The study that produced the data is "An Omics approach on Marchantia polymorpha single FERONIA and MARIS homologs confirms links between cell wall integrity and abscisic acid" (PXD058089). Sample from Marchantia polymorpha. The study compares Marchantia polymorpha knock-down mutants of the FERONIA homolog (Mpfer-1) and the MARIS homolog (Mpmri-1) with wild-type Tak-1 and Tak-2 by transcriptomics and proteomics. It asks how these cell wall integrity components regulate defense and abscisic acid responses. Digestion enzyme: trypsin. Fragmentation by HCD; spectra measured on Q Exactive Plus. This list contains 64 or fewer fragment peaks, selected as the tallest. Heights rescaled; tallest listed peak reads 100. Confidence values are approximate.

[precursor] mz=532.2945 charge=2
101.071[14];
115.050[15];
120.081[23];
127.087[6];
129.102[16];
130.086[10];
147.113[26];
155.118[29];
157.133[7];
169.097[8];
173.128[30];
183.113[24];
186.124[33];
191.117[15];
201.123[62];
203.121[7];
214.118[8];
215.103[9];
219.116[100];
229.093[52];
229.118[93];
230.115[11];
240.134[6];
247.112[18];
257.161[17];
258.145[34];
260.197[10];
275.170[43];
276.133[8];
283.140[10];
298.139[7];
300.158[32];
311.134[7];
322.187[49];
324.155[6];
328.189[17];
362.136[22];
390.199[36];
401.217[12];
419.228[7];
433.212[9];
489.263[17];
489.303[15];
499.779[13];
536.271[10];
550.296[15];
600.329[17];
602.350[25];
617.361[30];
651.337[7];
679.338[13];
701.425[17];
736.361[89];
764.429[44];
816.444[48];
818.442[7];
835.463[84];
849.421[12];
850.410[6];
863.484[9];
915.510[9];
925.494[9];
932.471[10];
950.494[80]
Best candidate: IDAFQTQLK
Reliability: 99%
Lower-ranked matches: -
Modified residues: none; Calculated mass: 1062.5710 Da; Explained intensity: 37%; Backbone bonds with an ion: 7 of 8; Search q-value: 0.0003; Precursor neutral mass: 1062.574 Da
Fragment annotation: 101.071 is imm Q, 120.081 is imm F, 129.102 is y1-H2O, 130.086 is y1-NH3, 147.113 is y1, 201.123 is a2, 229.118 is b2, 260.197 is y2, 300.158 is b3, 489.303 is y4, 600.329 is y5-NH3, 617.361 is y5, 764.429 is y6, 818.442 is y7-NH3, 835.463 is y7, 950.494 is y8
Probable second peptide in the scan: M(ox)VDVLVDQK (2+, m/z 531.78): 247.112 is b2, 275.170 is y2, 362.136 is b3, 390.199 is y3, 489.263 is y4, 602.350 is y5, 816.444 is y7, 915.510 is y8